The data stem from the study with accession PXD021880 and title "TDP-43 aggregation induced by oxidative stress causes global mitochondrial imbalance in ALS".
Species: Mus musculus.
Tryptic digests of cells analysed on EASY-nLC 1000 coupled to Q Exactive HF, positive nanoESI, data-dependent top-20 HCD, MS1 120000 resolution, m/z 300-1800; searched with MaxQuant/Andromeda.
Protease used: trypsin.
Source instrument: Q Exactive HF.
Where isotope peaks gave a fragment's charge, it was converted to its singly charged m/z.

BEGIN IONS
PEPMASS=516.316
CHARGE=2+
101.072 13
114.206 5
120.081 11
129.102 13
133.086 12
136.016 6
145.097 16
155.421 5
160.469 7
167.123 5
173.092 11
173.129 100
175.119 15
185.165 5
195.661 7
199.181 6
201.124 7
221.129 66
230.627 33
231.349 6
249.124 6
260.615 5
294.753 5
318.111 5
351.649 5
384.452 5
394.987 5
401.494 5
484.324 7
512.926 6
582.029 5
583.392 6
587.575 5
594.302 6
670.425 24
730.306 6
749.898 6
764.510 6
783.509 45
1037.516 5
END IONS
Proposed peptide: TFLSVVLPR (confidence 99%)
Backbone bonds with an ion: 5 of 8
Source protein: Isoform 2 of Bromodomain-containing protein 1 (Brd1, G5E8P1-2)
Location: 913-921
Neutral mass: 1030.617 Da
Peak identities:
120.08  F immonium
175.12  y1
221.13  a2
249.12  b2
484.32  y4
583.39  y5
670.43  y6
783.51  y7